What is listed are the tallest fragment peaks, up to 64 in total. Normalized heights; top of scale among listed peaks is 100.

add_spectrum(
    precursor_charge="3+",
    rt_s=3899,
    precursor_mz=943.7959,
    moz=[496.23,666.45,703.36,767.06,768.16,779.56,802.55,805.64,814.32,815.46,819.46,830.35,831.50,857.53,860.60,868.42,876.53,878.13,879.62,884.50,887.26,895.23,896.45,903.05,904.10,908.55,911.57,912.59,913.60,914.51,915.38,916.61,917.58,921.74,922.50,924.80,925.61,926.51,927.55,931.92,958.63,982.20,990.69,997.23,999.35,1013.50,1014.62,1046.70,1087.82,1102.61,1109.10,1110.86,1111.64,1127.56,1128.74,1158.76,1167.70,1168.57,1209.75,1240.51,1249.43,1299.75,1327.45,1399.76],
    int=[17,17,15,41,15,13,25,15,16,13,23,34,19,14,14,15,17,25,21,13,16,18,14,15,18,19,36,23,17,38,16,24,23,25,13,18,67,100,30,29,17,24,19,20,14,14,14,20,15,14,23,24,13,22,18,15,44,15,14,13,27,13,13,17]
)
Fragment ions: 496.23 [y4+]; 666.45 [y6+ +GI]; 914.51 [y8+ +M(+15.99)T]; 1013.50 [y9+ +V]; 1127.56 [y10+ +N]; 819.46 [b8+]; 876.53 [b9+ +G]; 767.06 [b15++]; 802.55 [b16++ +A]; 958.63 [b19++ +VNV]; 1167.70 [b23++]; 1249.43 [b24++ +Y]; 1299.75 [b25++ +T]; 1158.76 [b23-H2O++]; 915.38 [y8+ 13C]; 1128.74 [y10+ 13C]
Call: AGLEGYEVGQQTELGAVNVM(+15.99)TGIYTGR
P(correct): 90%
Mods: oxidation on M20 | Formula: C121H193N33O43S | Intensity explained: 26% | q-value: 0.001 | Observed mass: 2828.366 Da

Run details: Digested with trypsin. How were the spectra acquired? On LTQ Orbitrap Velos, using CID. The fragment scans are low resolution (about ±0.5 m/z).